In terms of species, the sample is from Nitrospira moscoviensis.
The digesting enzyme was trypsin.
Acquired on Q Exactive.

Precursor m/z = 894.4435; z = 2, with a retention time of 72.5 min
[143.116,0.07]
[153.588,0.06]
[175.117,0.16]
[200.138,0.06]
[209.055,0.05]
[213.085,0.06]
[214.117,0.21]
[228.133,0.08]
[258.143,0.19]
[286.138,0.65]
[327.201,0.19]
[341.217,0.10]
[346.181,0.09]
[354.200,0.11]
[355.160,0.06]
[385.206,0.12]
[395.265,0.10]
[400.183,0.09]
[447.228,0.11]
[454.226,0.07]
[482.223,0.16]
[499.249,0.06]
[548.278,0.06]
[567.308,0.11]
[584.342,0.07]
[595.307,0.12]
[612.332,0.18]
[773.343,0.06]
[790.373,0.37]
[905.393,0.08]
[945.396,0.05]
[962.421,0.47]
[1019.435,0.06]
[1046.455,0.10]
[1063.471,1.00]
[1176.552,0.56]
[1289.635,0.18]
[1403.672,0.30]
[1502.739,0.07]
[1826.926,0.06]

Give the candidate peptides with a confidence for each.
DGIVNLITGDNQTTGNR (confidence 99%)

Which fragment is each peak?
1063.471 (y_10); 286.138 (b_3); 1176.552 (y_11); 962.421 (y_9); 790.373 (y_7); 1403.672 (y_13); 214.117 (int VN); 327.201 (int IVN); 258.143 (a_3); 1289.635 (y_12); 612.332 (b_6); 482.223 (b_5-NH3); 175.117 (y_1); 595.307 (b_6-NH3); 385.206 (b_4); 447.228 (y_4); 341.217 (int NLI); 1046.455 (y_10-NH3); 346.181 (y_3); 905.393 (y_8); 228.133 (int NL); 1502.739 (y_14); 773.343 (y_7-NH3); 548.278 (y_5); 499.249 (b_5); 200.138 (int NL-CO); 945.396 (y_9-NH3)

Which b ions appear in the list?
b3, b4, b5 and b6.

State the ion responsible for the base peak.
Assignment for m/z 1063.471: y_10, i.e. the last 10 residues (TGDNQTTGNR), charge 1+.